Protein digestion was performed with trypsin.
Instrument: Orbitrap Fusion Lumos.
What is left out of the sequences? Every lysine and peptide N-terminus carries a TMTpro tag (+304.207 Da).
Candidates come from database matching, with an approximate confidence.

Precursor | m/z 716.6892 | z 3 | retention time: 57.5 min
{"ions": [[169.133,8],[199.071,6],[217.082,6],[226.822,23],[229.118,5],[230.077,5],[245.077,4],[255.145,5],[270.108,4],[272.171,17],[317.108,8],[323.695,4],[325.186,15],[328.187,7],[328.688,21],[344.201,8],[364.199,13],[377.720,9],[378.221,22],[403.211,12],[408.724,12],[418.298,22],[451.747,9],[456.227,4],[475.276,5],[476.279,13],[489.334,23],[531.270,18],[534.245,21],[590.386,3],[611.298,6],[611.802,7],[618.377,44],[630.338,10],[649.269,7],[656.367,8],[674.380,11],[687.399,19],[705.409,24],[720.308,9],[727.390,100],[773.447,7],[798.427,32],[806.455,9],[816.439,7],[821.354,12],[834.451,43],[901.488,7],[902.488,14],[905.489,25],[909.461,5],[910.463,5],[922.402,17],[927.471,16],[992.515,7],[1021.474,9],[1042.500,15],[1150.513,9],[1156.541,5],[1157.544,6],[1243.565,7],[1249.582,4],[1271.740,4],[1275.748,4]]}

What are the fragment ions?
{"y2 +PR": 272.171, "y3 +M": 403.211, "y4 +Q": 531.270, "y5 +V": 630.338, "y6 +P": 727.390, "y6++": 364.199, "y7 +A": 798.427, "y8 +Q(deam)": 927.471, "y9 +D": 1042.500, "y10 +N": 1156.541, "y11 +S": 1243.565, "b1 +L": 418.298, "b2 +A": 489.334, "b3 +E": 618.377, "b4 +S": 705.409, "b5 +E": 834.451, "b6 +A": 905.489, "b7 +S": 992.515, "y2-NH3": 255.145, "y15-H2O++": 821.354, "b4-H2O": 687.399, "b5-H2O": 816.439, "a3": 590.386, "a5": 806.455, "ES-H2O internal": 199.071, "ES internal": 217.082, "ND internal": 230.077, "DQ(deam) internal": 245.077, "SND internal": 317.108, "PVQ internal": 325.186, "PVQM internal": 456.227, "y10 M+1": 1157.544}

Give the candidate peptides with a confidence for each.
LAESEASNDQ(deam)APVQMPR, very high